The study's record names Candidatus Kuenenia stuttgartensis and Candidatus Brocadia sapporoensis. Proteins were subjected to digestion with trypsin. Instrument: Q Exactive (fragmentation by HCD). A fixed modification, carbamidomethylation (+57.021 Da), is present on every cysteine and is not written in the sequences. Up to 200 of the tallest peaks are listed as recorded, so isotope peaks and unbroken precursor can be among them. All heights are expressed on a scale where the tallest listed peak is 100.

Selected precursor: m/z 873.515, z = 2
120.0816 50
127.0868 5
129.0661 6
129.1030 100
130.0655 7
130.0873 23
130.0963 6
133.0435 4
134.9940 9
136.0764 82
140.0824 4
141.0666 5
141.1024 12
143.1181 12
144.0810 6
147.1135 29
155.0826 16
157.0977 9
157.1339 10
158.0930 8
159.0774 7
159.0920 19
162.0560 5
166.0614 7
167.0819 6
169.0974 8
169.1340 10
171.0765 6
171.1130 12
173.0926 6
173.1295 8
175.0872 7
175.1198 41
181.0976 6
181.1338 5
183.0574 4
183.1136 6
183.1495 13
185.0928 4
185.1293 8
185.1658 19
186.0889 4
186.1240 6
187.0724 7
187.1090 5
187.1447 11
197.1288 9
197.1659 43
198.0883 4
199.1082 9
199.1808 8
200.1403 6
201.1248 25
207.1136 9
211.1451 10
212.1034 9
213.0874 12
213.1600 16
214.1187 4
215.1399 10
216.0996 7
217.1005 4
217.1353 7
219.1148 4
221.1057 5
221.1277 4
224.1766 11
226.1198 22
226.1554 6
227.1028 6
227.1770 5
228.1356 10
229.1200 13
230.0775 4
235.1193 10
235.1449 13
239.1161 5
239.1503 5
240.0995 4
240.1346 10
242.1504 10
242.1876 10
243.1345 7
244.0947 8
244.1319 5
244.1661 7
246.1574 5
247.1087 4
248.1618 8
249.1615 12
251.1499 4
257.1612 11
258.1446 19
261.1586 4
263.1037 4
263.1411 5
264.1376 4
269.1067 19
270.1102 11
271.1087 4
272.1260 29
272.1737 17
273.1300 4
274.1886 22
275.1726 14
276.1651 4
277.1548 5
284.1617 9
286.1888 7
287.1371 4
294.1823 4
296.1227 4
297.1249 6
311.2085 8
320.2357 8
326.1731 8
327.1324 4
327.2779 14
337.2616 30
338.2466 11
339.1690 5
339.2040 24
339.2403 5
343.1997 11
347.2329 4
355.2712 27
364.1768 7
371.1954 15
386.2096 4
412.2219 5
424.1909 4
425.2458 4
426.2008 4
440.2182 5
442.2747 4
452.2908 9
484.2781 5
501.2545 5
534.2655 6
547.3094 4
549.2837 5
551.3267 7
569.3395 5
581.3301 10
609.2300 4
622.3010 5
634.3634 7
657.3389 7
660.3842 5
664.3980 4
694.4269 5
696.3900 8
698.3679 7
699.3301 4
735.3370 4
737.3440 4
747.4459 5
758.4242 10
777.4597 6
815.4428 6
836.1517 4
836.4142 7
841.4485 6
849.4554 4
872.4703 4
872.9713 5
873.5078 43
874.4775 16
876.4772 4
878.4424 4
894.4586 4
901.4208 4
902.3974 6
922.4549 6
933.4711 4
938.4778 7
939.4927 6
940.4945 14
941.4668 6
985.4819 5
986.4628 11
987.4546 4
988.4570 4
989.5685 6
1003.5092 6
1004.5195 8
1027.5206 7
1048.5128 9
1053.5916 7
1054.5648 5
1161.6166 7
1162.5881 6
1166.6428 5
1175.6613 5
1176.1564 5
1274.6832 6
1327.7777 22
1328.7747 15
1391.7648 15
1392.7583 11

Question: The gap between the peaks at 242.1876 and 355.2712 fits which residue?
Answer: The difference is 113.0836, which corresponds to leucine or isoleucine (L/I), residue mass 113.0841.

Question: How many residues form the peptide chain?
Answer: The peptide is 15 residues long.

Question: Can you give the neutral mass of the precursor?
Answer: The expression (m/z − 1.00728) × 2 evaluates to 1745.015 Da.

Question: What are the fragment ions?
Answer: 129.1030 y(1)-H2O, 136.0764 imm. Y, 337.2616 b(3)-H2O, 147.1135 y(1), 355.2712 b(3), 339.2040 internal-LPGA, 130.0873 y(1)-NH3, 1327.7777 y(12)-CH4SO, 226.1198 internal-PGA, 258.1446 y(2)-NH3, 1328.7747 y(12)-CH4SO M+1, 1391.7648 y(12), 940.4945 y(7), 327.2779 a(3), 275.1726 y(2), 257.1612 y(2)-H2O, 1392.7583 y(12) M+1, 224.1766 b(2)-H2O, 338.2466 b(3)-NH3, 581.3301 internal-PGALIE, 242.1876 b(2), 242.1504 internal-GAL, 452.2908 internal-PGALI, 696.3900 y(12) 2+, 698.3679 y(5), 551.3267 y(4), 634.3634 y(5)-CH4SO, 989.5685 y(8)-CH4SO, 1166.6428 y(9), 747.4459 y(6)-CH4SO, 347.2329 b(7) 2+, 424.1909 internal-LM(ox)Y

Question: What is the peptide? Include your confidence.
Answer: KLLPGALIELM(ox)YIQK (confidence 99%)

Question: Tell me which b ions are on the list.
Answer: b2, b3 and b7.

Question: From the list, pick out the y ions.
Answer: y1, y2, y4, y5, y7, y9 and y12.